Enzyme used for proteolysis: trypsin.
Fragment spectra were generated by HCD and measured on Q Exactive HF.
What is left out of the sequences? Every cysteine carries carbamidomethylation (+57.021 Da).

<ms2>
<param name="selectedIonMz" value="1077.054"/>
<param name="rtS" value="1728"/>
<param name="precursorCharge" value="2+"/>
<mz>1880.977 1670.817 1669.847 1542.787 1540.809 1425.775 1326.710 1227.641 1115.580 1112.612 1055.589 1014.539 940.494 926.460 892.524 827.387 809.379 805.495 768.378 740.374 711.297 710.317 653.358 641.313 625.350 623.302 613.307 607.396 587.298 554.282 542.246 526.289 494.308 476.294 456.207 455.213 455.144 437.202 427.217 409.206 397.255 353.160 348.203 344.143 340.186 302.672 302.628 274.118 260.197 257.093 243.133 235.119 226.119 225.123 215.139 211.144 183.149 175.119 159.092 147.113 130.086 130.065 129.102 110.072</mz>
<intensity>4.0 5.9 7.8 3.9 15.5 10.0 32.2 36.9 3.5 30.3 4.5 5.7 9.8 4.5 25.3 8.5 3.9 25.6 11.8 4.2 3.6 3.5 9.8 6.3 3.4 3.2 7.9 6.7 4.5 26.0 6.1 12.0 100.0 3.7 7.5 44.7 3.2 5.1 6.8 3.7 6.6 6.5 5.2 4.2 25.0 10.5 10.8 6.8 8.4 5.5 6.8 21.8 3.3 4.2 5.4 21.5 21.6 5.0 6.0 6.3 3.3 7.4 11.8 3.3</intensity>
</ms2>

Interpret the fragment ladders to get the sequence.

At charge 2+, a precursor m/z of 1077.054 gives a neutral mass of 2152.093 Da.

y series, C-terminal end first, starting from the mass of water plus a proton (19.018):
y1 147.113: +128.095 = K
y2 260.197: +113.084 = L/I
y3 397.255: +137.058 = H
y4 494.308: +97.053 = P
y5 607.396: +113.088 = L/I
y7 805.495: +198.099 = a gap that may be P + T (this step gives no order)
y8 892.524: +87.029 = S
y9 1055.589: +163.065 = Y
y10 1112.612: +57.023 = G
y11 1227.641: +115.029 = D
y12 1326.710: +99.069 = V
y13 1425.775: +99.065 = V
y14 1540.809: +115.034 = D
y15 1669.847: +129.038 = E
Spacing between the final y ion and MH+: 483.25 = an unassigned stretch

b ladder, starting at 1.007 for a proton, read from the N-terminus:
b2 274.118: +273.111 = a gap that may be C(+57.02) + L/I, or S + W (this step gives no order)
b? 827.387: +553.269 = an unassigned stretch
b? 926.460: +99.073 = V

Between the cleavages of b 274.118 and y 1669.847, by the precursor mass: 210.14 = a gap that may be L/I + P (this step gives no order)

What the steps support is {273.111}{210.14}EDVVDGYS{198.099}LPHLK; they leave the rest open. L = Leu or Ile.

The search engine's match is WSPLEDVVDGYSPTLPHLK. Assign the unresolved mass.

273.111 = WS (calculated 273.111)
210.14 = PL (calculated 210.137)
198.099 = PT (calculated 198.100)
Whole peptide: calculated 2152.084 Da, measured 2152.093.

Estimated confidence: near certain
Peak labels:
y(1)+ 147.113
y(2)+ 260.197
y(3)+ 397.255
y(4)+ 494.308
y(5)+ 607.396
y(7)+ 805.495
y(8)+ 892.524
y(9)+ 1055.589
y(10)+ 1112.612
y(11)+ 1227.641
y(12)+ 1326.710
y(13)+ 1425.775
y(14)+ 1540.809
y(15)+ 1669.847
y(17)++ 940.494
b(2)+ 274.118
b(7)+ 827.387
b(8)+ 926.460
y(1)-H2O+ 129.102
y(1)-NH3+ 130.086
b(3)-H2O+ 353.160
b(6)-H2O+ 710.317
b(7)-H2O+ 809.379
int. PL-CO 183.149
int. PL 211.144
int. TL 215.139
int. LE-H2O 225.123
int. PH 235.119
int. LE 243.133
int. PLE 340.186
int. EDV 344.143
int. LPH 348.203
int. SPLE 427.217
int. PLED 455.213
int. PLEDV 554.282
imm H 110.072
imm W 159.092